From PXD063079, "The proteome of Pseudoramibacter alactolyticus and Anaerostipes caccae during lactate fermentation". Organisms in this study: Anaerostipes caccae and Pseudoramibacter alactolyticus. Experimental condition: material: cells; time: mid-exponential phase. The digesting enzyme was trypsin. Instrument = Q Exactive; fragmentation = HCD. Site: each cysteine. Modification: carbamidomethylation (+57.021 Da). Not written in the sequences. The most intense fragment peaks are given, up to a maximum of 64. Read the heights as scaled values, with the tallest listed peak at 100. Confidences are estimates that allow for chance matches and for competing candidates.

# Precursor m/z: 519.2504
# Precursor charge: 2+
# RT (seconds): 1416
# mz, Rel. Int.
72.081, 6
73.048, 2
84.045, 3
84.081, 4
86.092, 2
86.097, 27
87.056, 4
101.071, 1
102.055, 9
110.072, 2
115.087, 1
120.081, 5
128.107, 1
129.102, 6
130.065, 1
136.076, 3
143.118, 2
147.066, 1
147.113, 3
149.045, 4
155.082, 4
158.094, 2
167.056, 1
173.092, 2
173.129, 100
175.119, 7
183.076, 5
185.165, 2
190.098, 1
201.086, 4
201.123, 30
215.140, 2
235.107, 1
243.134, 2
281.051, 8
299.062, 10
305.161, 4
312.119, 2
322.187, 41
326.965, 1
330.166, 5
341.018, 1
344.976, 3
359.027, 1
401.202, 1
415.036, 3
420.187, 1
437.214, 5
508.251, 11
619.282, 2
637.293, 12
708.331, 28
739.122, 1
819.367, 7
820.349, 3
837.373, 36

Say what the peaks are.
175.119	y_1 +R
322.187	y_2 +F
437.214	y_3 +D
508.251	y_4 +A
637.293	y_5 +E
708.331	y_6 +A
837.373	y_7 +E
201.123	b_2 +SL
330.166	b_3 +E
401.202	b_4 +A
158.094	y_1-NH3
305.161	y_2-NH3
420.187	y_3-NH3
619.282	y_5-H2O
819.367	y_7-H2O
820.349	y_7-NH3
173.129	a_2
173.092	int EA-CO
183.076	int EA-H2O
201.086	int EA
215.140	int LE-CO
243.134	int LE
84.045	immonium E-H2O
86.097	immonium L/I
102.055	immonium E
120.081	immonium F

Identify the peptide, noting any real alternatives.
{"SLEAEADFR": 0.99}